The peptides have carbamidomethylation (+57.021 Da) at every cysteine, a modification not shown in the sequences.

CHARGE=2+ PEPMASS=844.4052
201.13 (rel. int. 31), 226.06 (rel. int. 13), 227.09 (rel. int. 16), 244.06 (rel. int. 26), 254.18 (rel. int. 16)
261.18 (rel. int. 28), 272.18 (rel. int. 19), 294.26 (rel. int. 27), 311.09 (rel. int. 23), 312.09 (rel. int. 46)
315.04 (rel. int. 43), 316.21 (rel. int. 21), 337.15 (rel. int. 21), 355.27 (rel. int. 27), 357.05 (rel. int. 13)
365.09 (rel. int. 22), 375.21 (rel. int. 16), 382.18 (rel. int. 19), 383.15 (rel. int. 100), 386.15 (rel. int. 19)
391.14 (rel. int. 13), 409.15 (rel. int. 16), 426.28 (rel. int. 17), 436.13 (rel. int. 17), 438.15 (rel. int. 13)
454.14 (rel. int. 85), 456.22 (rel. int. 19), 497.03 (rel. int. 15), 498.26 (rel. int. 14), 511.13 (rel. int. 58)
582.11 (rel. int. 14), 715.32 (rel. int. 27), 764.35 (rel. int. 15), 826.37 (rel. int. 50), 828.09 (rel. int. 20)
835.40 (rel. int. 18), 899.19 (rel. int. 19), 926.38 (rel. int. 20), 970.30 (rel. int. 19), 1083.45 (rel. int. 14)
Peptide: LATSTMIAAANYADM(+15.99)K
Posterior probability: 90%
Modifications: oxidation on M15
Molecular formula: C71H118N18O25S2
Share of listed intensity explained: 15%
Bond coverage: 6 of 15
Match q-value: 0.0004
Source protein: Regulatory protein RapK (rapK, O34930)
Precursor neutral mass: 1686.796 Da
Residues whose order the peaks leave open: L1-M6, A10-A13, M15-K16
Peak labels: {"294.26": "y2+", "409.15": "y3+", "456.22": "b5-H2O+", "828.09": "y7+", "835.40": "p-H2O++", "899.19": "y8+", "970.30": "y9+", "1083.45": "y10+"}

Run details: Material from Bacillus subtilis subsp. subtilis NCIB 3610 = ATCC 6051 = DSM 10 was analysed. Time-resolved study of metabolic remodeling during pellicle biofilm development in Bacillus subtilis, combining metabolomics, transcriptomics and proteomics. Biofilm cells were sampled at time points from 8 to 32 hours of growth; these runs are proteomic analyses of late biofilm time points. Recorded for this sample: strain: NCIB 3610; material: pellicle biofilm cells; time: 28 h. Protease for the digest: trypsin. Fragmentation | HCD. Fragment tolerance: 0.5 m/z.